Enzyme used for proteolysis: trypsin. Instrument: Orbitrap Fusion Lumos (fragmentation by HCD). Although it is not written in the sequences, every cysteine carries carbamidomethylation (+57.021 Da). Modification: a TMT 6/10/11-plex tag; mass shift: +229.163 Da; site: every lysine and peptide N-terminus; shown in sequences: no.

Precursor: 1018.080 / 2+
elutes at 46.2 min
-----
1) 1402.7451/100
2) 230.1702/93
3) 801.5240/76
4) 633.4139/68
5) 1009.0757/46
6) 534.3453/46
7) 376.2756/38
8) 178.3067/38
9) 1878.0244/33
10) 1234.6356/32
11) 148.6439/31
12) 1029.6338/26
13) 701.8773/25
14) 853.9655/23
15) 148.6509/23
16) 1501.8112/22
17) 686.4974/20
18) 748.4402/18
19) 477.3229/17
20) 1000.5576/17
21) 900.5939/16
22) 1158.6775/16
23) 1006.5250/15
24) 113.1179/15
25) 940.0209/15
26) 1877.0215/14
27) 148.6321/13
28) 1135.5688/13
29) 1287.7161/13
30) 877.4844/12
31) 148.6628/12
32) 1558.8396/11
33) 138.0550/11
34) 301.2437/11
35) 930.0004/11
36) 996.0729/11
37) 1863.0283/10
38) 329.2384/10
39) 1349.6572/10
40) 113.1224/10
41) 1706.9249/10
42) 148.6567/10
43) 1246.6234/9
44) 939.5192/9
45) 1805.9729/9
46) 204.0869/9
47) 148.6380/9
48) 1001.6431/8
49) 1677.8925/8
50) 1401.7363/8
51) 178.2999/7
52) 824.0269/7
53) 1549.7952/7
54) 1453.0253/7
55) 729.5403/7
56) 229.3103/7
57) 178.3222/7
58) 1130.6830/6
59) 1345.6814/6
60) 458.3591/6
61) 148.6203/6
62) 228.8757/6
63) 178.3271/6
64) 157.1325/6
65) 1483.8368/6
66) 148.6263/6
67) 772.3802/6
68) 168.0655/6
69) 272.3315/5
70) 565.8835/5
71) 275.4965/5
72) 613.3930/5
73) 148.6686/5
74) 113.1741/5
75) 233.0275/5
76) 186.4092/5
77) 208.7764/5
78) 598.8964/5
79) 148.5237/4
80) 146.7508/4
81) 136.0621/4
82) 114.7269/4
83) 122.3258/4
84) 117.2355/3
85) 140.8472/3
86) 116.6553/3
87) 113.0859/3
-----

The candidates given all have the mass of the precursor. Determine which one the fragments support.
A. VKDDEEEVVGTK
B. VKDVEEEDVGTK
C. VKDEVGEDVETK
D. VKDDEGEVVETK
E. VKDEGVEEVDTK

Answer: B
The b and y ions that match come to 15 for A, 23 for B, 12 for C, 10 for D and 10 for E.

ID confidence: confident
Ion assignments:
whole tag: 230.1702
a1: 301.2437
b1: 329.2384
y1: 376.2756
y2: 477.3229
y3: 534.3453
y4: 633.4139
b2: 686.4974
b8^2: 701.8773
y5: 748.4402
b3: 801.5240
y11^2: 853.9655
y6: 877.4844
b4: 900.5939
a5: 1001.6431
y7: 1006.5250
p-H2O^2: 1009.0757
b5: 1029.6338
a6: 1130.6830
y8: 1135.5688
b6: 1158.6775
y9: 1234.6356
b7: 1287.7161
y10: 1349.6572
b8: 1402.7451
b9: 1501.8112
b10: 1558.8396
y11: 1706.9249